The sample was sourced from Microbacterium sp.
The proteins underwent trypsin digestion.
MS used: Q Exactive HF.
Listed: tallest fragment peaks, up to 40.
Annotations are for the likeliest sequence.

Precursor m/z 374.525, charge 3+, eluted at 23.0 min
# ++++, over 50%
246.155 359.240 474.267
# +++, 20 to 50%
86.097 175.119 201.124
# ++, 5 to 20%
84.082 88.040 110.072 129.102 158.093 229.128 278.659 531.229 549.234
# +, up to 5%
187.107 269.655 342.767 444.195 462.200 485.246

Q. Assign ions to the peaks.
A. [(84.082, "K-NH3 immonium"), (86.097, "L/I immonium"), (88.040, "D immonium"), (158.093, "y1-NH3"), (175.119, "y1"), (187.107, "internal-SV"), (229.128, "y2-NH3"), (246.155, "y2"), (278.659, "y5-NH3²⁺"), (359.240, "y3"), (444.195, "b4-H2O"), (462.200, "b4"), (474.267, "y4"), (549.234, "b5")]

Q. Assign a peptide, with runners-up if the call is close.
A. M(ox)DKASVDLAR (secure)